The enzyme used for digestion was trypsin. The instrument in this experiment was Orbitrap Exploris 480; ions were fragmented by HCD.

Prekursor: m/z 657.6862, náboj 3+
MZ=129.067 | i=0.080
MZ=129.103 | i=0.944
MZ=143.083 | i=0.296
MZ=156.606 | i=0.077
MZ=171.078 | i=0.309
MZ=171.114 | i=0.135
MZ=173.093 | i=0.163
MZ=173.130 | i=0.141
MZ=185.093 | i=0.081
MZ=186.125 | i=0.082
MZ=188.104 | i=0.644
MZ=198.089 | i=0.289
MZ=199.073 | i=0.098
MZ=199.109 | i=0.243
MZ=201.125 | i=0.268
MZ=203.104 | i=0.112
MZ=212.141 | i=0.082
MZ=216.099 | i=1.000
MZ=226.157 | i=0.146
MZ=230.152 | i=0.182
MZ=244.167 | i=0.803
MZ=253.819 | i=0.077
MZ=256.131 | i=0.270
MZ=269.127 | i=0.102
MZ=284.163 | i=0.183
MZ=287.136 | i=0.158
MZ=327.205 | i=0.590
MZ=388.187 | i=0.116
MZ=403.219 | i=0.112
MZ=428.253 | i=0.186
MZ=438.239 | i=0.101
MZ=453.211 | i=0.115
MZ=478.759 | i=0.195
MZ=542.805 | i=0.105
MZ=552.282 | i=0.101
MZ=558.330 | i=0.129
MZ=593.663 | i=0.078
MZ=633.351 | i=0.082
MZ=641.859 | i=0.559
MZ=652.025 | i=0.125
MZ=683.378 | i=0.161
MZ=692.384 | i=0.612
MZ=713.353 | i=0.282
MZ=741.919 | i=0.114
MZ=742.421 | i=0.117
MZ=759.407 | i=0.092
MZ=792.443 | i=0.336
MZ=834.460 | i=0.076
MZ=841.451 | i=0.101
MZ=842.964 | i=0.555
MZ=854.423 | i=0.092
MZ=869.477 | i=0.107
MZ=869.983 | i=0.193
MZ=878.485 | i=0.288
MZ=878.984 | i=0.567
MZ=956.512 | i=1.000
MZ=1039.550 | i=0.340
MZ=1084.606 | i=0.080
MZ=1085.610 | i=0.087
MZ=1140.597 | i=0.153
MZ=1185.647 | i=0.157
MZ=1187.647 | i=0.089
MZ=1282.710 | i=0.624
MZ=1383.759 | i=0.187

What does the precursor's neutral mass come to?
1970.037 Da, where the mass equals 3 times (m/z − 1.00728).

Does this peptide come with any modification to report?
No.

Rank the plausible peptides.
NTATTVTPTKPTAEEGKPK 99%

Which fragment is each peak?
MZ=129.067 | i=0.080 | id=?
MZ=129.103 | i=0.944 | id=y(1)-18
MZ=143.083 | i=0.296 | id=?
MZ=156.606 | i=0.077 | id=?
MZ=171.078 | i=0.309 | id=?
MZ=171.114 | i=0.135 | id=internal-TP-28
MZ=173.093 | i=0.163 | id=internal-TA
MZ=173.130 | i=0.141 | id=internal-TV-28
MZ=185.093 | i=0.081 | id=internal-TT-18
MZ=186.125 | i=0.082 | id=internal-GK
MZ=188.104 | i=0.644 | id=a(2)
MZ=198.089 | i=0.289 | id=b(2)-18
MZ=199.073 | i=0.098 | id=b(2)-17
MZ=199.109 | i=0.243 | id=internal-TP
MZ=201.125 | i=0.268 | id=internal-TV
MZ=203.104 | i=0.112 | id=internal-TT
MZ=212.141 | i=0.082 | id=internal-TK-18
MZ=216.099 | i=1.000 | id=b(2)
MZ=226.157 | i=0.146 | id=y(2)-18
MZ=230.152 | i=0.182 | id=internal-TK
MZ=244.167 | i=0.803 | id=y(2)
MZ=253.819 | i=0.077 | id=?
MZ=256.131 | i=0.270 | id=?
MZ=269.127 | i=0.102 | id=b(3)-18
MZ=284.163 | i=0.183 | id=?
MZ=287.136 | i=0.158 | id=b(3)
MZ=327.205 | i=0.590 | id=internal-PTK
MZ=388.187 | i=0.116 | id=b(4)
MZ=403.219 | i=0.112 | id=internal-TTVT
MZ=428.253 | i=0.186 | id=internal-TPTK
MZ=438.239 | i=0.101 | id=?
MZ=453.211 | i=0.115 | id=?
MZ=478.759 | i=0.195 | id=y(9)^2
MZ=542.805 | i=0.105 | id=y(10)^2
MZ=552.282 | i=0.101 | id=?
MZ=558.330 | i=0.129 | id=y(5)
MZ=593.663 | i=0.078 | id=?
MZ=633.351 | i=0.082 | id=y(12)-17^2
MZ=641.859 | i=0.559 | id=y(12)^2
MZ=652.025 | i=0.125 | id=?
MZ=683.378 | i=0.161 | id=y(13)-18^2
MZ=692.384 | i=0.612 | id=y(13)^2
MZ=713.353 | i=0.282 | id=?
MZ=741.919 | i=0.114 | id=y(14)^2
MZ=742.421 | i=0.117 | id=y(14)^2 13C
MZ=759.407 | i=0.092 | id=?
MZ=792.443 | i=0.336 | id=y(15)^2
MZ=834.460 | i=0.076 | id=y(16)-17^2
MZ=841.451 | i=0.101 | id=y(8)-18
MZ=842.964 | i=0.555 | id=y(16)^2
MZ=854.423 | i=0.092 | id=?
MZ=869.477 | i=0.107 | id=y(17)-18^2
MZ=869.983 | i=0.193 | id=y(17)-18^2 13C
MZ=878.485 | i=0.288 | id=y(17)^2
MZ=878.984 | i=0.567 | id=y(17)^2 13C
MZ=956.512 | i=1.000 | id=y(9)
MZ=1039.550 | i=0.340 | id=?
MZ=1084.606 | i=0.080 | id=y(10)
MZ=1085.610 | i=0.087 | id=y(10) 13C
MZ=1140.597 | i=0.153 | id=?
MZ=1185.647 | i=0.157 | id=y(11)
MZ=1187.647 | i=0.089 | id=?
MZ=1282.710 | i=0.624 | id=y(12)
MZ=1383.759 | i=0.187 | id=y(13)

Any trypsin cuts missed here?
No, none.

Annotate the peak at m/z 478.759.
Peak m/z 478.759 -> y(9)^2: the last 9 residues (PTAEEGKPK), charge 2+.

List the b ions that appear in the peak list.
b2, b3 and b4.

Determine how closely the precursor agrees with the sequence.
Using the theoretical m/z of 657.6846, one obtains an error of +2.4 ppm.